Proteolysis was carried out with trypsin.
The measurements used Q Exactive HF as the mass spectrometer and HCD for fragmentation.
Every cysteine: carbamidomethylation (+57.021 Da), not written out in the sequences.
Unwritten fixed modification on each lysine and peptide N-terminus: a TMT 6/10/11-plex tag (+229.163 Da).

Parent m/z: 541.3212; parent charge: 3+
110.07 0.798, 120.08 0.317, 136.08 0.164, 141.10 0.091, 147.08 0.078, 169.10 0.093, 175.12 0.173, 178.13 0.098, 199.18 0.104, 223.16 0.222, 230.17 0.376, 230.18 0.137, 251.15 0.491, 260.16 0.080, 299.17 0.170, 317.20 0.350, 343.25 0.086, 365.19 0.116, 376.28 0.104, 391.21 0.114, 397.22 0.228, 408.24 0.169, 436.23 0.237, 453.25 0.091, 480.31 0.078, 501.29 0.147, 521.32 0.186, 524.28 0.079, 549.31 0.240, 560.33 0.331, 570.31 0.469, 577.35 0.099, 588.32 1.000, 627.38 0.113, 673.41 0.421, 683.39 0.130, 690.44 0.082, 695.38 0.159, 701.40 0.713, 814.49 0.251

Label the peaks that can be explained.
- y1 +Q, 147.08
- y2 +L, 260.16
- y3 +H, 397.22
- y6 +ANL, 695.38
- b1 +S, 317.20
- b3 +PS, 501.29
- b4 +S, 588.32
- b5 +L, 701.40
- b6 +L, 814.49
- b4-H2O, 570.31
- b5-H2O, 683.39
- a4, 560.33
- a5, 673.41
- LH-CO internal, 223.16
- LH internal, 251.15
- IAN internal, 299.17
- NLH internal, 365.19
- ANLH internal, 436.23
- imm. H, 110.07
- whole tag, 230.17

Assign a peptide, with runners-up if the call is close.
SPSSLLIANLHLQ [99%]

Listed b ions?
b1, b3, b4, b5 and b6.

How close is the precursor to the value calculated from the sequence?
Compared with the calculated m/z (541.3207), the error amounts to +1.0 ppm.